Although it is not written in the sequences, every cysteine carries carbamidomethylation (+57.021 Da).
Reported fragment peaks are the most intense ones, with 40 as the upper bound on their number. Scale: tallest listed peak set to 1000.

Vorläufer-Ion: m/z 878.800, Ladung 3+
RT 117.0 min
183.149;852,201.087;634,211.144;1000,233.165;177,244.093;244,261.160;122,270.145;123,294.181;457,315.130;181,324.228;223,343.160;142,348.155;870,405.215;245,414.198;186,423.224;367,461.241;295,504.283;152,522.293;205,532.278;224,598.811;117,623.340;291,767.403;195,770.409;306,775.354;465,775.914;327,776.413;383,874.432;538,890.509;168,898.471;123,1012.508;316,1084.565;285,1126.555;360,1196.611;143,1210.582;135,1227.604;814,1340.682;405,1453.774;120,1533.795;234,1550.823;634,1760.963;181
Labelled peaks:
* 294.181 = y2
* 423.224 = y3
* 522.293 = y4
* 623.340 = y5
* 770.409 = y6
* 898.471 = y7
* 1012.508 = y8
* 1126.555 = y9
* 1227.604 = y10
* 1340.682 = y11
* 1453.774 = y12
* 1550.823 = y13
* 775.914 = y13++
* 1760.963 = y15
* 201.087 = b2
* 348.155 = b3
* 461.241 = b4
* 532.278 = b5
* 874.432 = b9
* 1084.565 = b11
* 405.215 = y3-H2O
* 504.283 = y4-H2O
* 1210.582 = y10-NH3
* 1533.795 = y13-NH3
* 767.403 = y13-NH3++
* 183.149 = internal PI-CO
* 211.144 = internal PI
* 233.165 = internal FL-CO
* 244.093 = internal GGE
* 261.160 = internal FL
* 315.130 = internal AGGE
* 324.228 = internal IPL
* 343.160 = internal GGEV
* 776.413 = y13++ isotope
Likeliest peptide: AEFLAGGEVPIPLITNNQFTVEFK
Confidence: confident, 99%
Could also be: none
Mods: none; Chemical formula: C123H188N28O36; Bonds covered: 17 of 23; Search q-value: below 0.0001; Protein: Protein transporter, outer bacterial membrane secretin (Secretin) family (MXAN_3106, Q1D7R4); Position in protein: 314-337; Observed mass: 2633.378 Da

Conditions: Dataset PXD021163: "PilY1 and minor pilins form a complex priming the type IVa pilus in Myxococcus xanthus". Organism: Myxococcus xanthus DK 1622. Recorded for this sample: strain: DK1622 derivative. Digestion: trypsin. Measured on Q Exactive.